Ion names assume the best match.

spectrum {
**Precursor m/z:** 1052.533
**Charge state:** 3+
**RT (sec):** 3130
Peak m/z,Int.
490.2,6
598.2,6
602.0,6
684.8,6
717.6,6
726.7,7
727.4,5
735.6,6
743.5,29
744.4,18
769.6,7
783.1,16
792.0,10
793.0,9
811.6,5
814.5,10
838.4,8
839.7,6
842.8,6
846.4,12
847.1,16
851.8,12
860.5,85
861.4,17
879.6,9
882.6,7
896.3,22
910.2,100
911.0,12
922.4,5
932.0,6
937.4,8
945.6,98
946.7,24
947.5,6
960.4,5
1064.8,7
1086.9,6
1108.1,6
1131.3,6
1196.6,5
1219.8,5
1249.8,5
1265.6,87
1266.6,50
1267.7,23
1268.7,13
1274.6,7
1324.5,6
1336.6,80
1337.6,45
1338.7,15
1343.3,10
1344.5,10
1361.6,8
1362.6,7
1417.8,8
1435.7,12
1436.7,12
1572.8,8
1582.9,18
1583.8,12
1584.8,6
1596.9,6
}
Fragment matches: 1265.6 = y12, 1336.6 = y13 +A, 1435.7 = y14 +V, 1572.8 = y15 +H, 1196.6 = b10, 684.8 = b12++ +AT, 735.6 = b13++ +T, 1582.9 = b14 +L, 792.0 = b14++, 860.5 = b15++ +H, 910.2 = b16++ +V, 945.6 = b17++ +A, 1086.9 = b20++ +PQG, 783.1 = b14-H2O++, 851.8 = b15-H2O++ or b15-NH3++, 1266.6 = y12 isotope, 1337.6 = y13 isotope, 1436.7 = y14 isotope, 1583.8 = b14 isotope
Likeliest peptide: FLQEQGHRAEATTLHVAPQGTAMAVSTFR via the M+1 peak
Estimated confidence: high, 85%
Molecular formula: C137H216N42O42S; Theoretical neutral mass: 3153.5778 Da; Share of listed intensity explained: 61%; Bonds covered: 8 of 28; From protein: Complement component C8 gamma chain (C8G, P07360); Position in protein: 62-90; Order not fixed by the main ion series: F1-E10, A11-T12, P18-G20, T21-R29

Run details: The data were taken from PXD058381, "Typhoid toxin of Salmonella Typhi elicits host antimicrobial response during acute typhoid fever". Sample organism: Homo sapiens. Proteins were digested with trypsin. Recorded with CID fragmentation (instrument: LTQ Orbitrap Elite). Fragment masses are of low resolution, good to about 0.5 m/z.